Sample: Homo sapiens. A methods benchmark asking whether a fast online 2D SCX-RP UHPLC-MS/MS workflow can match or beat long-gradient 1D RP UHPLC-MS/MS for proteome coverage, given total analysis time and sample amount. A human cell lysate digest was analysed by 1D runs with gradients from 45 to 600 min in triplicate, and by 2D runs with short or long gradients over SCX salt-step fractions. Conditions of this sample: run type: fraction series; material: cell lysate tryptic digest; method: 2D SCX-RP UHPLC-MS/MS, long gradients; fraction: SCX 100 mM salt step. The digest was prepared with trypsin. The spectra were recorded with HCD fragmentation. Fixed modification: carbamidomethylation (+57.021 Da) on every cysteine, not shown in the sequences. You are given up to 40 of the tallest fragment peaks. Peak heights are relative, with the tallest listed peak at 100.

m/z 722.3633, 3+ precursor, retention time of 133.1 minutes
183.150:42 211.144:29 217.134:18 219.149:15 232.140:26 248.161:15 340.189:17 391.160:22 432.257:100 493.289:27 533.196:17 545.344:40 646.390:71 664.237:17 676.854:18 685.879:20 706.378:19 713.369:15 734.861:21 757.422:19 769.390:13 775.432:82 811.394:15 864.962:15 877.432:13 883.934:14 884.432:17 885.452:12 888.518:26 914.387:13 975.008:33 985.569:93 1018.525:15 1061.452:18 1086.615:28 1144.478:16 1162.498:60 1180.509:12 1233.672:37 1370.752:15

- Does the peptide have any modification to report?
  Yes, the peptide carries deamidation on Q13.

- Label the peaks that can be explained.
  432.257 y4, 545.344 y5, 646.390 y6, 775.432 y7, 888.518 y8, 985.569 y9, 493.289 y9^2, 1086.615 y10, 1233.672 y11, 1370.752 y12, 685.879 y12^2, 864.962 y15^2, 975.008 y17^2, 1018.525 y18^2, 1180.509 b10, 757.422 y7-H2O, 533.196 b5-H2O, 664.237 b6-H2O, 914.387 b8-H2O, 1061.452 b9-H2O, 1162.498 b10-H2O, 183.150 internal PL-CO, 211.144 internal PL, 340.189 internal PLQ[Deamidated]

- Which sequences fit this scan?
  {"ESGYNMIHFTPLQ[Deamidated]TLGLSR": 0.99}

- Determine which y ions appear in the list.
  y4, y5, y6, y7, y8, y9, y10, y11, y12, y15, y17 and y18.